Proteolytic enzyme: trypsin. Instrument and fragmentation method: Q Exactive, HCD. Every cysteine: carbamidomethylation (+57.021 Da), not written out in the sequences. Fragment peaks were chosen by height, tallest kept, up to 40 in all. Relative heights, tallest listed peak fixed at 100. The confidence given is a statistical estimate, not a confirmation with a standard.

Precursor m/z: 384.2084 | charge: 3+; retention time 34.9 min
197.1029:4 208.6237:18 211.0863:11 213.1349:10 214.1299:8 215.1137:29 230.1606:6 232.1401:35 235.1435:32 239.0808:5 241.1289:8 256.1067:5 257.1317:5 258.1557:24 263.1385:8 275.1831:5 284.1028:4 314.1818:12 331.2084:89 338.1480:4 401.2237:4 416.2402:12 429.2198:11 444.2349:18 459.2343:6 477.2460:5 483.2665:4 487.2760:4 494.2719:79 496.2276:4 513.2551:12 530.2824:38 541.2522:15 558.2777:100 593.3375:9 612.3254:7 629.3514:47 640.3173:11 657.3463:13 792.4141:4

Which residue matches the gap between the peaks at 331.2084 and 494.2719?
The residue mass of tyrosine (Y) is 163.0633, which matches the gap of 163.0635.

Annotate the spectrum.
232.14 = y2 | 331.21 = y3 | 494.27 = y4 | 593.34 = y5 | 258.16 = b2 | 444.23 = b3 | 558.28 = b4 | 657.35 = b5 | 214.13 = y2-H2O | 215.11 = y2-NH3 | 314.18 = y3-NH3 | 477.25 = y4-NH3 | 241.13 = b2-NH3 | 541.25 = b4-NH3 | 640.32 = b5-NH3 | 230.16 = a2 | 416.24 = a3 | 530.28 = a4 | 629.35 = a5 | 235.14 = VY-CO internal | 263.14 = VY internal

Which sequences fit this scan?
1. RTWNVYVGR | 99%

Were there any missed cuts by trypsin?
Number missed: 1, directly after R1.

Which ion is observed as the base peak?
The ion observed at m/z 558.2777 is b4. It represents the first 4 residues (RTWN), charge 1+.